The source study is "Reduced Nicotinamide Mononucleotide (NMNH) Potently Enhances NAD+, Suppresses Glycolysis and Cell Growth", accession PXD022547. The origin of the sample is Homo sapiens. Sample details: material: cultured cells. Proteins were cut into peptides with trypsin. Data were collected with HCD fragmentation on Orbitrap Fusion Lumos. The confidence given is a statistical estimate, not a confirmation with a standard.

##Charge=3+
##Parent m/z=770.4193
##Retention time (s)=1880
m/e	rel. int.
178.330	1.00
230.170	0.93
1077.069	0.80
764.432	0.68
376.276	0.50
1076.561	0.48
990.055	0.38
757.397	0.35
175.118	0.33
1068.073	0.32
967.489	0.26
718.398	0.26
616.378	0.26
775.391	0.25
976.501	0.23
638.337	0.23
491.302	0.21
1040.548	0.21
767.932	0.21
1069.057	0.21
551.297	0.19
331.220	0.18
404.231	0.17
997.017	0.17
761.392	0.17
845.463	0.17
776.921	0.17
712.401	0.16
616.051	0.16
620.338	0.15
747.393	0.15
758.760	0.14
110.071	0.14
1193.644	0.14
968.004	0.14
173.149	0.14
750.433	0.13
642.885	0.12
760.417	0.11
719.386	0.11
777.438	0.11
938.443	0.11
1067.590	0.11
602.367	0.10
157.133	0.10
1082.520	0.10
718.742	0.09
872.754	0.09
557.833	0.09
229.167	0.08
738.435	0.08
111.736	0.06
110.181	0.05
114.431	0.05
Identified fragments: 230.170 is intact tag, 764.432 is precursor-H2O^3+, 376.276 is y1, 757.397 is y4, 967.489 is b13^2+, 775.391 is b5, 638.337 is b4, 491.302 is y2, 767.932 is y9^2+, 551.297 is b3, 404.231 is b2, 997.017 is y13^2+, 845.463 is b11^2+, 776.921 is b10^2+, 620.338 is y3, 747.393 is a5, 110.071 is imm H, 642.885 is y7^2+, 938.443 is b6, 1082.520 is b8, 557.833 is y5^2+
First choice: [TMT6plex]-SSFSHYSGLK[TMT6plex]HEDK[TMT6plex]
Match probability: 99%
Chemical formula: C95[13C]12H164N23[15N]3O30 | Theoretical neutral mass: 2308.2420 Da | Precursor error: -2.6 ppm | Explained intensity: 43% | Backbone bonds with an ion: 13 of 13 | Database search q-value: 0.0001 | Species: Homo sapiens | Residues the ladder does not order: none